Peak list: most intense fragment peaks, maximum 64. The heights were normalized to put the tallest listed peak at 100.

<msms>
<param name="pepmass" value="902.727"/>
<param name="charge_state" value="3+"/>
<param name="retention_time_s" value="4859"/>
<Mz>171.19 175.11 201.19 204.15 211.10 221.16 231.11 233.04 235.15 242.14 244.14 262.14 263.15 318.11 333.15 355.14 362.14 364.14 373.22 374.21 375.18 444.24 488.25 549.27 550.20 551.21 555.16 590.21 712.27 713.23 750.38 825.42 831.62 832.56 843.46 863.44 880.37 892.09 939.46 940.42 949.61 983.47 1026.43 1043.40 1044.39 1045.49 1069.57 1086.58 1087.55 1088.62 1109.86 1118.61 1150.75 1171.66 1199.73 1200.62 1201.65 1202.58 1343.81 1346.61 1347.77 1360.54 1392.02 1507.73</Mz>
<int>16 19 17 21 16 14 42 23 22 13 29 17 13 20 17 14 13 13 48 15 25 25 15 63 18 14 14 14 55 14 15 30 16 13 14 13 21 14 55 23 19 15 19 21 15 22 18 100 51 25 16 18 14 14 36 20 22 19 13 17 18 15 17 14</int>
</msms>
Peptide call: NEKC[Trioxidation]NENYTTDFIFNLYSEEGK (probable)
Modified residues: trioxidation on C4
Calculated mass: 2705.1439 Da
Matched intensity: 49%
Bonds covered: 13 of 21
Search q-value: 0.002
Protein: ATP-dependent 6-phosphofructokinase, muscle type (PFKM, P08237)
Order not shown by the fragments: N1-E2, K3-C4, N5-N7, T9-D11, S18-E19, G21-K22
Peak annotations: y2 204.15, b2 244.14, b4++ 262.14, y3 333.15, b3-NH3 355.14, y4-H2O 444.24, y5 549.27, y5 isotope 550.20, y6 712.27, y6 isotope 713.23, y7 825.42, b7 880.37, y8 939.46, y8 isotope 940.42, b8-NH3 or y17-H2O++ 1026.43, b8 1043.40, b8 isotope 1044.39, y9 1086.58, y9 isotope 1087.55, y10 1199.73, y10 isotope 1200.62, y11 1346.61, b11 1360.54, b12 1507.73

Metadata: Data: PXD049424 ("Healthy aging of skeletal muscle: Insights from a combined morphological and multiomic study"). Derived from Homo sapiens. Sample conditions: material: skeletal muscle biopsy; clinical group: healthy (no neuromuscular disorder); extract: whole tissue protein lysate, tryptic digest. Proteolysis was carried out with trypsin. MS2 spectra: HCD, acquired on Orbitrap Fusion Lumos. Fragment masses are of low resolution, good to about 0.5 m/z.